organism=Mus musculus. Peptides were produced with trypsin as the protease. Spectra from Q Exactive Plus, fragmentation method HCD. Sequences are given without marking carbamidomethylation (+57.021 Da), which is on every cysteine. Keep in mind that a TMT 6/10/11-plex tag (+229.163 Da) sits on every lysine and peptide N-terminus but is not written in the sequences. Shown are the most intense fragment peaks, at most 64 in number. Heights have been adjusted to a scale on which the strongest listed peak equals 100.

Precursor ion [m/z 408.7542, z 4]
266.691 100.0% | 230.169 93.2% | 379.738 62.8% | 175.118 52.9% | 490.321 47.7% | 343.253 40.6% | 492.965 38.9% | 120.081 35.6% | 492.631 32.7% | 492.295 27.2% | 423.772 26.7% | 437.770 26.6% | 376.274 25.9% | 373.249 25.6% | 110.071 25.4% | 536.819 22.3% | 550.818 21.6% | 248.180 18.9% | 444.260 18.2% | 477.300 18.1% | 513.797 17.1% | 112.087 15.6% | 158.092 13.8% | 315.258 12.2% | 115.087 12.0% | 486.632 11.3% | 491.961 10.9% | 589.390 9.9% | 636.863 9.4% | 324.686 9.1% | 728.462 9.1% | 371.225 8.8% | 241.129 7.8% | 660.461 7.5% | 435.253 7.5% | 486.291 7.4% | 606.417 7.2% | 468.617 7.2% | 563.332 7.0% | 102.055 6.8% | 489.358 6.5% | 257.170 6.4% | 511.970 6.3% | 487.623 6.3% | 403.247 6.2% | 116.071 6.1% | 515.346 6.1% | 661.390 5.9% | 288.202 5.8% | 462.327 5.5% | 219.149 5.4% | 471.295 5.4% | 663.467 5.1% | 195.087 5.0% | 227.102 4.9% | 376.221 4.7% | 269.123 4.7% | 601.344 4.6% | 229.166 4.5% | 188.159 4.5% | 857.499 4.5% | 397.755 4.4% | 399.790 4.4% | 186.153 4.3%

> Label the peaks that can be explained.
175.118  y1 +R
266.691  y2²⁺ +K
379.738  y4²⁺ +PE
444.260  y5²⁺ +E
343.253  b1 +L
490.321  b2 +F
589.390  b3 +V
373.249  b4²⁺ +R
437.770  b5²⁺ +E
486.291  b6²⁺ +P
550.818  b7²⁺ +E
486.632  b8³⁺ +K
158.092  y1-NH3
515.346  y2-NH3
371.225  y4-NH3²⁺
435.253  y5-H2O²⁺
513.797  y6-NH3²⁺
563.332  y7-NH3²⁺
636.863  y8-NH3²⁺
728.462  b4-NH3
857.499  b5-NH3
315.258  a1
462.327  a2
227.102  internal EP
403.247  internal FVR
102.055  imm E
112.087  imm R-NH3
120.081  imm F
230.169  cleaved tag

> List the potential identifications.
LFVREPEKR
Reliability: almost certain

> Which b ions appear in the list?
b1, b2, b3, b4, b5, b6, b7 and b8.

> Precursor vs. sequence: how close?
The error is -2.9 ppm, given a calculated m/z of 408.7554.

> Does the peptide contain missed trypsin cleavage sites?
The number of missed sites is 2: after R4 and K8.